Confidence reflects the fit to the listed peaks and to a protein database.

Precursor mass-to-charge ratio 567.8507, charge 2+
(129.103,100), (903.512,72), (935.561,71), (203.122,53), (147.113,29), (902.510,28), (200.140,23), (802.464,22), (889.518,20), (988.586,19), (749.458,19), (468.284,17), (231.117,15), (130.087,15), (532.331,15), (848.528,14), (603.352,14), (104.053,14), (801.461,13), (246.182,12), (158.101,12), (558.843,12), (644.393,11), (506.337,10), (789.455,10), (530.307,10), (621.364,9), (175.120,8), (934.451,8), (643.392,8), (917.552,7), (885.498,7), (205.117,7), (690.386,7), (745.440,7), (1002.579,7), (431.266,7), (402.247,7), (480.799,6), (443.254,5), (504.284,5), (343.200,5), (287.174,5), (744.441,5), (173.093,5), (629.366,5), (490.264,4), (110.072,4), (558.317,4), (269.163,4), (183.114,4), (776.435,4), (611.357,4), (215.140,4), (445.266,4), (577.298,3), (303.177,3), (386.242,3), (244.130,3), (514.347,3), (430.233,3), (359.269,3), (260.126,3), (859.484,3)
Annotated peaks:
- 129.103: y1-H2O+
- 130.087: y1-NH3+
- 147.113: y1+
- 183.114: b2-NH3+
- 200.140: b2+
- 244.130: int. KD
- 246.182: y2+
- 269.163: b3-H2O+
- 287.174: b3+
- 343.200: int. VKD
- 359.269: y3+
- 386.242: b4+
- 430.233: int. SVKD
- 445.266: b8++
- 468.284: y8++
- 504.284: int. KDFL
- 506.337: y4+
- 532.331: y9++
- 558.843: parent-H2O++
- 603.352: y5-H2O+
- 611.357: b6-H2O+
- 621.364: y5+
- 629.366: b6+
- 749.458: y6+
- 776.435: b7+
- 848.528: y7+
- 889.518: b8+
- 917.552: y8-H2O+
- 935.561: y8+
- 988.586: b9+
Candidate sequences:
1) AKSVKDFLVK: 0.99
PTMs: none | Formula: C53H91N13O14 | Intensity explained: 54% | Protein: OmpA family protein (DVU_1422, Q72C62) | Position in protein: 309-318 | Taxon: Nitratidesulfovibrio vulgaris | Measured neutral mass: 1133.687 Da | Residues whose order the peaks leave open: none
Looks chimeric with: MVTGTLQVQR, charge 2, m/z 566.81; its peaks: y1+ 175.120, b2+ 231.117, y2+ 303.177, y3+ 402.247, y4+ 530.307, y5+ 643.392, y6+ 744.441, y7+ 801.461, y8+ 902.510

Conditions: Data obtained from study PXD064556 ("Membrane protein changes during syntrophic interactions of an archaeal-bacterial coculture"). Species listed for the study: Nitratidesulfovibrio vulgaris str. Hildenborough and Methanococcus maripaludis S2. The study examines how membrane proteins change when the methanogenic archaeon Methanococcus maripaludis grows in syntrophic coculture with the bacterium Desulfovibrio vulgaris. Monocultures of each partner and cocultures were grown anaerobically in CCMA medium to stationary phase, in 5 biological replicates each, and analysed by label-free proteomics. Conditions of this sample: material: whole cells; medium: CCMA medium, anaerobic, 37 °C; time: stationary phase. Enzymatic digestion was performed using trypsin. These are HCD spectra acquired on Orbitrap Exploris 480.